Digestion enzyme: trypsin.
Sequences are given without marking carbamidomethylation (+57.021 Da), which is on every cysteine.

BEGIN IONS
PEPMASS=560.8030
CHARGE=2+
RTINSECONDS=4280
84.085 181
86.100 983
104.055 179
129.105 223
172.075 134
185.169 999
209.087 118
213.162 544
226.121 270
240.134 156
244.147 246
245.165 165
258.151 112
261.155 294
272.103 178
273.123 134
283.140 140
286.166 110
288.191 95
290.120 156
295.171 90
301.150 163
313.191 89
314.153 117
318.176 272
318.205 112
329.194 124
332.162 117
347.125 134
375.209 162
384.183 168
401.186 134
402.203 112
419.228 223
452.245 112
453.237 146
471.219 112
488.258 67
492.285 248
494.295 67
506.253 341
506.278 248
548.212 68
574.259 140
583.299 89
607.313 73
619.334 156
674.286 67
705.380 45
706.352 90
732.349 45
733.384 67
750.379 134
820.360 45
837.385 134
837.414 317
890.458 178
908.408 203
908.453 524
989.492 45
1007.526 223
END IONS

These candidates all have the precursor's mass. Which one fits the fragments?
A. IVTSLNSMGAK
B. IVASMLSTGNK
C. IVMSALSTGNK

(B)

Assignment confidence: 99%
Annotated peaks: M immonium 104.055; b2 213.162; y2 261.155; y3-17 301.150; SML-18 internal 314.153; y3 318.176; SML internal 332.162; y4-17 402.203; y4 419.228; y5 506.253; y6 619.334; y7 750.379; y8 837.414; y9 908.453; y10-18 989.492; y10 1007.526